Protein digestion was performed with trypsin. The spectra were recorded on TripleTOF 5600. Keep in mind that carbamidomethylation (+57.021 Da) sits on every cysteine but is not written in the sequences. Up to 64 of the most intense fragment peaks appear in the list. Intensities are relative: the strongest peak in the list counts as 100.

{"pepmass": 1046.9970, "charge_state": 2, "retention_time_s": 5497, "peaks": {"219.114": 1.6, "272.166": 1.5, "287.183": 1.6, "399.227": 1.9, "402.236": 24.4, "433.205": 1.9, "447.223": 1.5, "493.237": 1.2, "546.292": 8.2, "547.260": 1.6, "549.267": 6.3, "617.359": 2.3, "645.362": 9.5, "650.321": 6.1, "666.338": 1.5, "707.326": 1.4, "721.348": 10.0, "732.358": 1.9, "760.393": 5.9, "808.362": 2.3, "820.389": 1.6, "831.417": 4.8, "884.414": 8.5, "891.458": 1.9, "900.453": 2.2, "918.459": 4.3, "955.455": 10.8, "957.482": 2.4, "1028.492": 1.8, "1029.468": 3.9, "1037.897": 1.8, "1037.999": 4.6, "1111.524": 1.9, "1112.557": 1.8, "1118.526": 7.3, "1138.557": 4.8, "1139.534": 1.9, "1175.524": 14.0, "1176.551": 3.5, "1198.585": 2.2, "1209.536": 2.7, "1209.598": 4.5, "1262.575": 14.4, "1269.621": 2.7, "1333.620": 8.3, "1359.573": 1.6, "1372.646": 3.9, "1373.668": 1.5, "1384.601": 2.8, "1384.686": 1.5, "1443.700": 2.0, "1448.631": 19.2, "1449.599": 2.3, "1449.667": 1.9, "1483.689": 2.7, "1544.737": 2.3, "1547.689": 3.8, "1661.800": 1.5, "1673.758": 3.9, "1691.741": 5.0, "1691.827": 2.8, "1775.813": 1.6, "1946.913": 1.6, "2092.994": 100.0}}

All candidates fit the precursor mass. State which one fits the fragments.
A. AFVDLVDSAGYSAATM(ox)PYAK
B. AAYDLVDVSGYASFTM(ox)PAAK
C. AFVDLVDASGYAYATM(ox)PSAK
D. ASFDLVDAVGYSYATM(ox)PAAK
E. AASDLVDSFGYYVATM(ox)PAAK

Final answer: C, AFVDLVDASGYAYATM(ox)PSAK. A count of matched b and y ions gives 15 for A, 1 for B, 27 for C, 6 for D and 1 for E.

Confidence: near certain
Assignments: 219.114 -> b2, 399.227 -> internal LVDA, 402.236 -> y4, 433.205 -> b4, 546.292 -> b5, 549.267 -> y5, 645.362 -> b6, 650.321 -> y6, 721.348 -> y7, 760.393 -> b7, 831.417 -> b8, 884.414 -> y8, 891.458 -> y9-CH4SO, 900.453 -> b9-H2O, 918.459 -> b9, 955.455 -> y9, 957.482 -> b10-H2O, 1037.999 -> precursor-H2O²⁺, 1118.526 -> y10, 1138.557 -> b11, 1175.524 -> y11, 1209.598 -> b12, 1262.575 -> y12, 1269.621 -> y13-CH4SO, 1333.620 -> y13, 1372.646 -> b13, 1443.700 -> b14, 1448.631 -> y14, 1544.737 -> b15, 1547.689 -> y15, 1673.758 -> b16-H2O, 1691.741 -> b16, 1775.813 -> y17, 1946.913 -> b19, 2092.994 -> precursor